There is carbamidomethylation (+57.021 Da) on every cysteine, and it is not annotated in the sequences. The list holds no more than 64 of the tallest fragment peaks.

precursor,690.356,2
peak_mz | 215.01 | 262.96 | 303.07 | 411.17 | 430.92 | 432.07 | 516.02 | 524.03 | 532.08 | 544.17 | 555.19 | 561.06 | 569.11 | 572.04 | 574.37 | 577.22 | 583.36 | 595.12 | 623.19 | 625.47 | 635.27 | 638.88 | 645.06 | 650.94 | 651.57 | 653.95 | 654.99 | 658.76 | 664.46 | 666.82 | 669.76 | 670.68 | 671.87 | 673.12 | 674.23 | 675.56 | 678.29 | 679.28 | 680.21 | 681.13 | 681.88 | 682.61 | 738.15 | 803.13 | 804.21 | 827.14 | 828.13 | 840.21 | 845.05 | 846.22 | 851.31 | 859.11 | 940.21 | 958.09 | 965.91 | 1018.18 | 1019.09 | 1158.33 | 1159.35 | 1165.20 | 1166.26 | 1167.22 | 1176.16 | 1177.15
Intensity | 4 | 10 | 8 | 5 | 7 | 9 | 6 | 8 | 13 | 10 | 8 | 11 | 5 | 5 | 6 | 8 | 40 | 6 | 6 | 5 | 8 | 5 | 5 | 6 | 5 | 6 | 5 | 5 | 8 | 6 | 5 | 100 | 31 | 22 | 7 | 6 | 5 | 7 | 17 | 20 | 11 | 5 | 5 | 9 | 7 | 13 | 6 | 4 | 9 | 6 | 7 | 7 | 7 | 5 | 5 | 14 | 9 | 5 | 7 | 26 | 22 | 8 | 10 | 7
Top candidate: TIFSQLEEEVGK
Confidence in the match: high
Modified residues: none; Formula: C61H98N14O22; Matched intensity: 35%; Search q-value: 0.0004; Neutral mass: 1378.697 Da; Residues whose order the peaks leave open: T1-I2, S4-Q5, L6-E7, G11-K12
Peak identities:
mz,ion
303.07,y3
432.07,y4
561.06,y5
803.13,y7
1018.18,y9
1165.20,y10
583.36,y10(2+)
215.01,b2
577.22,b5
1176.16,b10
430.92,b4-H2O
1158.33,b10-H2O
1159.35,b10-NH3
673.12,b6-NH3 or y6-NH3
681.13,parent-H2O(2+)
1019.09,y9+i
1166.26,y10+i
1177.15,b10+i

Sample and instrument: Digestion enzyme: trypsin. Method used for fragmentation: CID. MS2 resolution: low (0.5 m/z tolerance).